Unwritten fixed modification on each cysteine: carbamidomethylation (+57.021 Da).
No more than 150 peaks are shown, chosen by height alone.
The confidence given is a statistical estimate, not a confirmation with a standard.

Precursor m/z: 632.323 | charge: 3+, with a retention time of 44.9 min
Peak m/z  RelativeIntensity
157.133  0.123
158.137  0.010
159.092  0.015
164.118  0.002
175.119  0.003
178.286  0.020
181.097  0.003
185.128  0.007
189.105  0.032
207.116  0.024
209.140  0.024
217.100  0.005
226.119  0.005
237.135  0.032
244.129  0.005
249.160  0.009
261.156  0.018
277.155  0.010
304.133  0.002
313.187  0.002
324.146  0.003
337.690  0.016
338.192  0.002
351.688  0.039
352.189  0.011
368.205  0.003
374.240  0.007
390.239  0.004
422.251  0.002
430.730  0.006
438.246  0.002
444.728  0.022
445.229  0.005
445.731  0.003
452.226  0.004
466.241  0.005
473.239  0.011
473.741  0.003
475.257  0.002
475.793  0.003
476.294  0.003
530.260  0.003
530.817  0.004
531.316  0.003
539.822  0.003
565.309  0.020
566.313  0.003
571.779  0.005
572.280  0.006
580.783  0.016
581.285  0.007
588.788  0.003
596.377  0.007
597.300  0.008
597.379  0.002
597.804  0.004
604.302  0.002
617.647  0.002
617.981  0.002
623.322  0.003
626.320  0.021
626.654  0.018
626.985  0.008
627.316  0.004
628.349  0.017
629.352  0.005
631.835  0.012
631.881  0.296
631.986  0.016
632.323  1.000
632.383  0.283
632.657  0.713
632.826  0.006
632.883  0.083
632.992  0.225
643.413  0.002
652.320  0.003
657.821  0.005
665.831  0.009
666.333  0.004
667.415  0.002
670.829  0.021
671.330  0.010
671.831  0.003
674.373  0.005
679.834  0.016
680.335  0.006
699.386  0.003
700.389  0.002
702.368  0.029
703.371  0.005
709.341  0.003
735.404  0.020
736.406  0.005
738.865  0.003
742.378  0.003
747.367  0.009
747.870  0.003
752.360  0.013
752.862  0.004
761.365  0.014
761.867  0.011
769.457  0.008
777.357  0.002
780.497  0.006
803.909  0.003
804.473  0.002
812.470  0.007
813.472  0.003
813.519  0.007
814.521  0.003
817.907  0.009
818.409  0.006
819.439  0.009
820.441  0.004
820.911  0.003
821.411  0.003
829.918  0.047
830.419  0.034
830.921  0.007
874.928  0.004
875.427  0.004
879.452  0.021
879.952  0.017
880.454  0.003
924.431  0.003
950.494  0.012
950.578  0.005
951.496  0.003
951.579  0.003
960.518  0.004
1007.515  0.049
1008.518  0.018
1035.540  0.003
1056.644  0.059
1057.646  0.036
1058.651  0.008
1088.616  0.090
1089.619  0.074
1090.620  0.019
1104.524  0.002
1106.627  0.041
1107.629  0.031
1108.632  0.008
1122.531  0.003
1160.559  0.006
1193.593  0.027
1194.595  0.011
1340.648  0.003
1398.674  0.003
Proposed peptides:
1. HVSQLHWGGGTPTYLNK [almost certain]
Modifications: none | Intensity explained: 65% | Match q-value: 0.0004 | Observed mass: 1893.947 Da | Residues whose order the peaks leave open: S3-Q4, P12-T13
Assignments: y2 = 261.16, y3 = 374.24, y6 = 735.40, y6++ = 368.21, y9 = 950.49, y10 = 1007.52, y11 = 1193.59, y11++ = 597.30, y12++ = 665.83, y15++ = 829.92, y16++ = 879.45, b2 = 237.14, b4 = 452.23, b5 = 565.31, b6 = 702.37, b6++ = 351.69, b7++ = 444.73, b8++ = 473.24, b10++ = 530.26, b11 = 1160.56, b11++ = 580.78, b13++ = 679.83, b14++ = 761.37, b15++ = 817.91, b16++ = 874.93, y2-NH3 = 244.13, y11-NH3++ = 588.79, y15-H2O++ = 820.91, b11-H2O++ = 571.78, b13-H2O = 1340.65, b13-H2O++ = 670.83, b14-H2O++ = 752.36, a2 = 209.14, a6 = 674.37, prec-H2O+++ = 626.32, prec+++ = 632.32, internal YL-CO = 249.16, internal YL = 277.16, internal HW = 324.15, internal SQLH = 466.24, internal PTYL = 475.26, immonium W = 159.09, b6++ isotope = 352.19, b7++ isotope = 445.23, b7++ 2nd isotope = 445.73, b8++ isotope = 473.74, b5 isotope = 566.31, b11-H2O++ isotope = 572.28, b11++ isotope = 581.29, y11++ isotope = 597.80, prec-H2O+++ isotope = 626.65, prec-H2O+++ 2nd isotope = 626.99, prec-H2O+++ 3rd isotope = 627.32, prec+++ isotope = 632.66, prec+++ 2nd isotope = 632.99, y12++ isotope = 666.33, b13-H2O++ isotope = 671.33, b13-H2O++ 2nd isotope = 671.83, b13++ isotope = 680.34, b6 isotope = 703.37, y6 isotope = 736.41, b14-H2O++ isotope = 752.86, b14++ isotope = 761.87, b15++ isotope = 818.41, y15-H2O++ isotope = 821.41, y15++ isotope = 830.42, y15++ 2nd isotope = 830.92, b16++ isotope = 875.43, y16++ isotope = 879.95, y16++ 2nd isotope = 880.45, y9 isotope = 951.50, y10 isotope = 1008.52, y11 isotope = 1194.60

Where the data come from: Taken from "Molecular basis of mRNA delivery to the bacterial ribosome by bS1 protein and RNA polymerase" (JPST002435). The analysed material came from Escherichia coli. Experimental condition: fraction: peptide SEC fraction 11. The proteins were cleaved with trypsin. For these measurements the instrument was Orbitrap Fusion Lumos.